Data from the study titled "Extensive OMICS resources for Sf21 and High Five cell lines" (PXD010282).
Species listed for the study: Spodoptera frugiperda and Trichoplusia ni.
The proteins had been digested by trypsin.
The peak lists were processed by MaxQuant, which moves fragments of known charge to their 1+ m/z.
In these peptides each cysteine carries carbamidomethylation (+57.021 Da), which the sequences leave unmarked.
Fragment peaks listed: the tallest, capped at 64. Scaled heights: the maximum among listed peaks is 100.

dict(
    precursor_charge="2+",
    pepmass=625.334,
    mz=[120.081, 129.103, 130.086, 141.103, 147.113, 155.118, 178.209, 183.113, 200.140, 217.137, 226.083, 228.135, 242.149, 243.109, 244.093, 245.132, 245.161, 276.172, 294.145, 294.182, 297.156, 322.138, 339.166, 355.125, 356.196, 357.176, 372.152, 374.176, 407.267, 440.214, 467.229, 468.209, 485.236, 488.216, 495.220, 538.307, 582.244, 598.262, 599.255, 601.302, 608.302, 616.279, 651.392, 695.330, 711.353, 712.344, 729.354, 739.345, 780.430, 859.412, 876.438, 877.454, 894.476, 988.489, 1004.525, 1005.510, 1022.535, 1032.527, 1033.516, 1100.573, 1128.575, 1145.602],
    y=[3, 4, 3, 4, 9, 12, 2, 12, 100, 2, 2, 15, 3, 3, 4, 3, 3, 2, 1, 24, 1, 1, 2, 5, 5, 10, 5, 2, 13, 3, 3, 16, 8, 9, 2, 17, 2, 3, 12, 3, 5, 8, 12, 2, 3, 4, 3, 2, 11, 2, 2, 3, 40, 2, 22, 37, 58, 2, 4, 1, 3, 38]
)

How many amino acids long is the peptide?
Residues: 10.

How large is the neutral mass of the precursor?
Take the m/z, subtract 1.00728, multiply what remains by 2, and you get 1248.653 Da.

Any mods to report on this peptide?
The answer is no.

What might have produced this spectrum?
NIQNELMIFK
Posterior probability: 0.99

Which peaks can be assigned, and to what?
120.081 [imm(F)], 129.103 [y1-H2O], 130.086 [y1-NH3], 147.113 [y1], 200.140 [a2], 217.137 [internal LM-CO], 226.083 [internal NE-H2O], 228.135 [b2], 242.149 [internal IQ], 243.109 [internal QN], 244.093 [internal NE], 245.132 [internal LM], 276.172 [y2-H2O], 294.182 [y2], 339.166 [b3-NH3], 356.196 [b3], 357.176 [internal NEL], 372.152 [internal QNE], 374.176 [internal ELM], 407.267 [y3], 485.236 [internal IQNE], 488.216 [internal NELM], 538.307 [y4], 651.392 [y5], 780.430 [y6], 877.454 [y7-NH3], 894.476 [y7], 1004.525 [y8-H2O], 1005.510 [y8-NH3], 1022.535 [y8]

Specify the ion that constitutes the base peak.
m/z 200.140: a2, the first 2 residues (NI), charge 1+, minus CO.